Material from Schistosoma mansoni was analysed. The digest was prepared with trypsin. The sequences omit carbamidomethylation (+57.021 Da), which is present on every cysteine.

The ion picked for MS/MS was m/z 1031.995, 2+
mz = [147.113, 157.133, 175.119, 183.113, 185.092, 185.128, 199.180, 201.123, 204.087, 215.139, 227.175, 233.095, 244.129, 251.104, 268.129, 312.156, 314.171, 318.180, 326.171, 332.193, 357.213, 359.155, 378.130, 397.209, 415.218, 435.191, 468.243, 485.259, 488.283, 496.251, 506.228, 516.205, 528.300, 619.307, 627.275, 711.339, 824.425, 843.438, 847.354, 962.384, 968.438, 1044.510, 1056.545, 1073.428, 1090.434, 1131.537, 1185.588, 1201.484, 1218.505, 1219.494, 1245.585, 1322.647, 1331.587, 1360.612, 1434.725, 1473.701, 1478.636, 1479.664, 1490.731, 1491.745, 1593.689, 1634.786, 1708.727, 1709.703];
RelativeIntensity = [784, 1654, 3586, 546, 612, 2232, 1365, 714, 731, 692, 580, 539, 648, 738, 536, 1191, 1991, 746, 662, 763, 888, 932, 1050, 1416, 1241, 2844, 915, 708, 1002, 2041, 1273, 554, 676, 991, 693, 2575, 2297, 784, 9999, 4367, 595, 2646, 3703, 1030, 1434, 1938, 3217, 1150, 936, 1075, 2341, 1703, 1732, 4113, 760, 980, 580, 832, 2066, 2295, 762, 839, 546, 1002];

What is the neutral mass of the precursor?
Mass (neutral) 2061.975 Da, computed as (m/z − 1.00728) × 2.

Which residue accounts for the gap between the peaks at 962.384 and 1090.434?
For a gap of 128.050, the match is glutamine (Q), with residue mass 128.059.

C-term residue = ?
Arginine, R.

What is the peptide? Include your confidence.
IIKDDFLQQN(deam)GYSSYDR
P(correct): 99%

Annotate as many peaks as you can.
y1 at 175.119; a2 at 199.180; b2 at 227.175; internal IKD at 357.213; internal KDD at 359.155; internal DDF at 378.130; y3-H2O at 435.191; internal KDDF at 506.228; y5 at 627.275; y7 at 847.354; y8 at 962.384; y9-NH3 at 1073.428; y9 at 1090.434; y10-NH3 at 1201.484; y10 at 1218.505; y11 at 1331.587; y12 at 1478.636; y13 at 1593.689; y14 at 1708.727

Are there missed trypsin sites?
Total missed: 1 (after K3).

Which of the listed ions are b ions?
b2.